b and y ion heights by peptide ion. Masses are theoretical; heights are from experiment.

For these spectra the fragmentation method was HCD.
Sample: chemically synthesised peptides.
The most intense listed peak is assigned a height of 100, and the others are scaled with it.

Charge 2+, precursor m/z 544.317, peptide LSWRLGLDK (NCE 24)
147.11	70	y1+
201.12	19	b2+
262.14	24	y2+
432.25	6	y4+
444.26	23	y7++
471.26	6	b8++
487.77	46	y8++
543.30	15	b4+
545.33	62	y5+
826.49	39	b7+
887.51	27	y7+
941.52	100	b8+
974.54	16	y8+

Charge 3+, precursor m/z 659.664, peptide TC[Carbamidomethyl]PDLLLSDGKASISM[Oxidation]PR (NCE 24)
175.12	1	y1+
262.09	32	b2+
272.17	1	y2+
419.21	1	y3+
474.17	1	b4+
481.76	1	y9++
506.24	1	y4+
539.27	1	y10++
582.79	2	y11++
587.25	1	b5+
619.32	1	y5+
636.32	1	b12++
639.33	4	y12++
695.87	3	y13++
700.33	1	b6+
706.36	1	y6+
736.38	1	b14++
752.41	2	y14++
777.39	2	y7+
809.93	2	y15++
813.42	1	b7+
858.45	100	y16++
938.47	1	y17++
962.51	1	y9+
1077.54	1	y10+
1164.57	1	y11+
1277.65	1	y12+

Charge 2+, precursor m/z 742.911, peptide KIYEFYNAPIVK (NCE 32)
147.11	64	y1+
242.19	18	b2+
246.18	84	y2+
359.27	9	y3+
405.25	12	b3+
456.32	100	y4+
479.74	12	b7++
515.26	14	b8++
527.36	29	y5+
534.29	8	b4+
563.78	8	b9++
641.40	22	y6+
681.36	14	b5+
804.46	24	y7+
844.42	13	b6+
951.53	30	y8+
958.47	19	b7+
1029.50	62	b8+
1080.57	23	y9+
1126.56	4	b9+
1239.64	33	b10+
1243.64	72	y10+
1338.71	8	b11+
1356.72	19	y11+

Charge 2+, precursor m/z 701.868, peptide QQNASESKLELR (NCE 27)
175.12	33	y1+
257.12	40	b2+
288.20	84	y2+
371.17	5	b3+
417.25	23	y3+
442.20	8	b4+
481.27	4	y8++
516.79	10	y9++
530.33	39	y4+
573.81	40	y10++
637.84	22	y11++
658.42	21	y5+
745.46	67	y6+
874.50	34	y7+
961.53	99	y8+
1032.57	47	y9+
1115.53	12	b10+
1146.61	100	y10+

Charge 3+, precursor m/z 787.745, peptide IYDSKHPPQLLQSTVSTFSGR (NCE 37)
175.12	72	y1+
277.15	35	b2+
319.17	18	y3+
567.29	20	y5+
654.32	93	y6+
753.39	61	y7+
809.43	34	y15++
854.44	36	y8+
941.47	100	y9+
1066.53	29	b9+
1069.53	74	y10+
1179.62	24	b10+
1182.61	39	y11+
1617.86	38	y15+

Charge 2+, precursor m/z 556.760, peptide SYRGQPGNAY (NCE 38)
182.08	45	y1+
251.10	3	b2+
253.12	17	y2+
296.65	2	b5++
345.17	4	b6++
367.16	1	y3+
373.68	10	b7++
407.20	11	b3+
430.70	6	b8++
464.23	13	b4+
466.22	11	b9++
521.24	11	y5+
592.28	100	b5+
649.29	2	y6+
689.34	1	b6+
746.36	29	b7+
860.40	54	b8+
862.42	3	y8+
931.44	9	b9+

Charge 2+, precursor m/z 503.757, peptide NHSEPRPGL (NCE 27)
252.11	69	b2+
286.18	6	y3+
339.14	7	b3+
361.17	1	b6++
442.28	1	y4+
446.74	34	y8++
468.18	17	b4+
539.33	49	y5+
668.37	18	y6+
721.34	3	b6+
755.40	100	y7+

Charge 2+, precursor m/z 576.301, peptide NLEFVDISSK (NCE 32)
147.11	4	y1+
228.13	61	b2+
234.14	9	y2+
321.18	36	y3+
324.68	1	y6++
357.18	31	b3+
398.22	1	y7++
434.26	26	y4+
504.25	2	b4+
519.28	1	y9++
549.29	35	y5+
603.31	1	b5+
648.36	33	y6+
718.34	1	b6+
795.42	77	y7+
924.47	100	y8+
1037.55	3	y9+